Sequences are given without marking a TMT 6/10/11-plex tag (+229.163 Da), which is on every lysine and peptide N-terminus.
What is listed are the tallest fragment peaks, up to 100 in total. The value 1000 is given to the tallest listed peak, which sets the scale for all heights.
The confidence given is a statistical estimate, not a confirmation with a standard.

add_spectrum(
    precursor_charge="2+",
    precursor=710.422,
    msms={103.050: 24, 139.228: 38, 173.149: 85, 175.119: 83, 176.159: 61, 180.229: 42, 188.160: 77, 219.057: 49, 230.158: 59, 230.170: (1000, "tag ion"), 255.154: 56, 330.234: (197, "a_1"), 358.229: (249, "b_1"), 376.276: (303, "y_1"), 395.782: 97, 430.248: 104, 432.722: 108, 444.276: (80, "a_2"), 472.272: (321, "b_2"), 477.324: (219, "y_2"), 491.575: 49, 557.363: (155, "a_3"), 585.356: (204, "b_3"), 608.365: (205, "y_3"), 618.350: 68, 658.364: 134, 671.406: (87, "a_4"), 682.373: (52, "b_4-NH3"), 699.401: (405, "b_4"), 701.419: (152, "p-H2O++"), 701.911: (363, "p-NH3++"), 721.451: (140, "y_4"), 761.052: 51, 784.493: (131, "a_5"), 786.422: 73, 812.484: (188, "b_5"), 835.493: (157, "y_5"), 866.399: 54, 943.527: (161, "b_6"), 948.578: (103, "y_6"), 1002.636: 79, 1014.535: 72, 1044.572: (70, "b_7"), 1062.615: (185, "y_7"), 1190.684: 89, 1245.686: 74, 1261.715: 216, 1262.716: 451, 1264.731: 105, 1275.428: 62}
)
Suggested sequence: QNLNIMTK
Posterior probability: 0.99
Modifications: only the fixed ones
Calculated monoisotopic mass: 1418.8321 Da
Intensity explained: 68%
Backbone bonds with an ion: 7 of 7
Stretches of unproven order: none

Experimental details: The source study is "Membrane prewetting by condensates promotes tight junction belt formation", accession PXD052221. The sample was taken from Canis lupus familiaris. Experimental condition: strain: MDCK-II. Digestion enzyme: trypsin. Acquisition was done on Orbitrap Fusion Lumos.